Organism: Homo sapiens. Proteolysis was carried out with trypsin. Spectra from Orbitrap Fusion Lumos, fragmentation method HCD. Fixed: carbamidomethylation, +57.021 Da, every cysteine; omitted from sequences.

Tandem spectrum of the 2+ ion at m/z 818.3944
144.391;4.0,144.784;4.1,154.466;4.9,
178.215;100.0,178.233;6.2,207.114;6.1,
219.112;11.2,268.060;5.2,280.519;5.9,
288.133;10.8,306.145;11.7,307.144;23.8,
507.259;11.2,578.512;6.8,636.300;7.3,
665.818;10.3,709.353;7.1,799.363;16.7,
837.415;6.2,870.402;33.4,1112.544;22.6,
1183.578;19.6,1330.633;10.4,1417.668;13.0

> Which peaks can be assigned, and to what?
219.112 b2, 288.133 b3-H2O, 306.145 b3, 307.144 y2, 507.259 y4, 636.300 y5, 665.818 y10^2, 709.353 y11^2, 799.363 y6, 837.415 b7, 870.402 y7, 1112.544 y8, 1183.578 y9, 1330.633 y10, 1417.668 y11

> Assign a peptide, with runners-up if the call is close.
FASFAK(+114.04)AYETVCK (confidence 99%)

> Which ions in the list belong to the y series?
y2, y4, y5, y6, y7, y8, y9, y10 and y11.

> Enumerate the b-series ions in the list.
b2, b3 and b7.

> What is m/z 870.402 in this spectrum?
Peak at m/z 870.402, assigned y7: the last 7 residues (AYETVCK), charge 1+.

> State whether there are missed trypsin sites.
Zero.